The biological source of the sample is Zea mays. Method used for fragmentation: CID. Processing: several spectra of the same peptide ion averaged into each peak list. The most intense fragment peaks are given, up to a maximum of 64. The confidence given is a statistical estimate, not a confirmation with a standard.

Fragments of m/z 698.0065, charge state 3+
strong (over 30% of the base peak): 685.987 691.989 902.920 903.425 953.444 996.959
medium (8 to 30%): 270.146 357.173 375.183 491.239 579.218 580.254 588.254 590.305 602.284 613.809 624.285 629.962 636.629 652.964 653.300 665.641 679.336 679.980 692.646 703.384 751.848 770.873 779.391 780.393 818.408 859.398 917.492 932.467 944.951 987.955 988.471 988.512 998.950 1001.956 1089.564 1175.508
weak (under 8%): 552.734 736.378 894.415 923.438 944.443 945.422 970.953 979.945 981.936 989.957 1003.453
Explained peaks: 491.239: y(4), 590.305: y(5) +V, 703.384: y(6) +L, 818.408: y(7) +D, 917.492: y(8) +V, 988.512: y(9) +A, 1089.564: y(10) +T, 613.809: y(11) 2+ +H, 679.336: y(12) 2+ +M, 779.391: y(14) 2+ +SL, 859.398: y(15) 2+ +C[Carbamidomethyl], 902.920: y(16) 2+ +S, 602.284: y(16) 3+, 953.444: y(17) 2+ +T, 996.959: y(18) 2+ +S, 375.183: b(4), 552.734: b(10) 2+, 1175.508: b(11) +A, 588.254: b(11) 2+, 751.848: b(14) 2+ +VDL, 770.873: y(14)-NH3 2+, 894.415: y(16)-NH3 2+, 944.443: y(17)-H2O 2+, 944.951: y(17)-NH3 2+, 987.955: y(18)-H2O 2+, 988.471: y(18)-NH3 2+, 270.146: b(3)-H2O, 357.173: b(4)-H2O, 691.989: prec-H2O 3+, 903.425: y(16) 2+ 13C
ID: VSTSC[Carbamidomethyl]SLMHTAVDLVNETK
Confidence: firm, 99%
Theoretical neutral mass: 2090.9976 Da
Explained intensity: 70%
Cleavages seen: 14 of 18
Residues the ladder does not order: S6-L7, N16-K19